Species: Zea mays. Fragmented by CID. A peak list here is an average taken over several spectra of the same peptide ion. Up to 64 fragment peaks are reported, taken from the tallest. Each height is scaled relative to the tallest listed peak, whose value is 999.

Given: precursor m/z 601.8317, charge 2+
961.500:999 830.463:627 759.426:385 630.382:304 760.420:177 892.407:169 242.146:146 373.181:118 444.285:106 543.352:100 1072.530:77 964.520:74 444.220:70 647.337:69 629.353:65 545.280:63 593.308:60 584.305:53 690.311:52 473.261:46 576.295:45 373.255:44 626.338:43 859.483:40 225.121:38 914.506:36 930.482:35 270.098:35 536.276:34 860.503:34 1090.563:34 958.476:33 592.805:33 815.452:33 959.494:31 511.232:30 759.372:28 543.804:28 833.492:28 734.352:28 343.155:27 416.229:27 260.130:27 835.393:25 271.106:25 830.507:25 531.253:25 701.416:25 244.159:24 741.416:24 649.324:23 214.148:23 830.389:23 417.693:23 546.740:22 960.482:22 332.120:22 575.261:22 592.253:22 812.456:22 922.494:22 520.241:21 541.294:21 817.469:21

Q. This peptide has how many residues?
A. The peptide has 11 residues.

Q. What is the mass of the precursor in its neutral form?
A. Computed: 1201.649 Da. Method: (m/z − 1.00728) × 2.

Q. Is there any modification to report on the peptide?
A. Negative.

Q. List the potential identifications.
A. {"LQMAESVAVVR": "99%"}

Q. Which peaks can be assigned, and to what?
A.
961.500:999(y9) 830.463:627(y8) 759.426:385(y7) 630.382:304(y6) 760.420:177(y7 iso1) 892.407:169(unassigned) 242.146:146(b2) 373.181:118(b3) 444.285:106(y4) 543.352:100(y5) 1072.530:77(y10-NH3) 964.520:74(unassigned) 444.220:70(b4) 647.337:69(unassigned) 629.353:65(unassigned) 545.280:63(y10²⁺) 593.308:60(prec-NH3²⁺) 584.305:53(unassigned) 690.311:52(unassigned) 473.261:46(unassigned) 576.295:45(unassigned) 373.255:44(y3) 626.338:43(unassigned) 859.483:40(unassigned) 225.121:38(b2-NH3) 914.506:36(unassigned) 930.482:35(unassigned) 270.098:35(unassigned) 536.276:34(y10-H2O²⁺) 860.503:34(unassigned) 1090.563:34(unassigned) 958.476:33(unassigned) 592.805:33(prec-H2O²⁺) 815.452:33(unassigned) 959.494:31(unassigned) 511.232:30(unassigned) 759.372:28(b7) 543.804:28(unassigned) 833.492:28(unassigned) 734.352:28(unassigned) 343.155:27(unassigned) 416.229:27(a4) 260.130:27(unassigned) 835.393:25(unassigned) 271.106:25(unassigned) 830.507:25(unassigned) 531.253:25(unassigned) 701.416:25(unassigned) 244.159:24(unassigned) 741.416:24(y7-H2O) 649.324:23(unassigned) 214.148:23(a2) 830.389:23(b8) 417.693:23(unassigned) 546.740:22(unassigned) 960.482:22(unassigned) 332.120:22(internal MAE) 575.261:22(unassigned) 592.253:22(unassigned) 812.456:22(y8-H2O) 922.494:22(unassigned) 520.241:21(unassigned) 541.294:21(unassigned) 817.469:21(unassigned)

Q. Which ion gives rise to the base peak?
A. The signal at m/z 961.500 corresponds to y9, namely the last 9 residues (MAESVAVVR), charge 1+.

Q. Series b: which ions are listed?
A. b2, b3, b4, b7 and b8.

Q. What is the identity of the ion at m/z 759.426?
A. m/z 759.426 is assigned as y7, that is, the last 7 residues (ESVAVVR), charge 1+.

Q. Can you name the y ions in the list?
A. y3, y4, y5, y6, y7, y8, y9 and y10.